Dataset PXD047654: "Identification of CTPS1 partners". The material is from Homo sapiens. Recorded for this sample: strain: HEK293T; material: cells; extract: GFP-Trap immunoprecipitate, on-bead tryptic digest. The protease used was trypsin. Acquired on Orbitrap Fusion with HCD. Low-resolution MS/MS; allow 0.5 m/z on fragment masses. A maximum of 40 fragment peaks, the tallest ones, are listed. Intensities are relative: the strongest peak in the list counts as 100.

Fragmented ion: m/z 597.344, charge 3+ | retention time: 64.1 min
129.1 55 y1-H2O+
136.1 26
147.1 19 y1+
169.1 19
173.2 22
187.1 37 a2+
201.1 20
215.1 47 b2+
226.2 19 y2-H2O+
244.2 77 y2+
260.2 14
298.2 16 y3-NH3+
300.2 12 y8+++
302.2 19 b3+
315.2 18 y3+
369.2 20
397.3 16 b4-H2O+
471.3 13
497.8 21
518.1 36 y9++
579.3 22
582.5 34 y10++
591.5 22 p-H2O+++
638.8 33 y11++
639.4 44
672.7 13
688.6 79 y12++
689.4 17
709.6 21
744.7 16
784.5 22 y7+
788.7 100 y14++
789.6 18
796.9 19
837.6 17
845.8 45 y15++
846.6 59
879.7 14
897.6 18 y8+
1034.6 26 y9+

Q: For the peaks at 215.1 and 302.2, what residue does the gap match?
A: gap=87.1; residue=serine (S); residue mass=87.0

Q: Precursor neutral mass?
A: A neutral mass of 1789.010 Da follows from (m/z − 1.00728) × 3.

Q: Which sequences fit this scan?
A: VDSLVIEHIQVNKAPK
ID confidence: confident

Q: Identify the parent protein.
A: Large ribosomal subunit protein uL22 (RPL17, P18621), residues 109 to 124.

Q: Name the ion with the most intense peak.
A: The signal at m/z 788.7 corresponds to y14++, namely the last 14 residues (SLVIEHIQVNKAPK), charge 2+.

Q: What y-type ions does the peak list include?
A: y1, y2, y3, y7, y8, y9, y10, y11, y12, y14 and y15.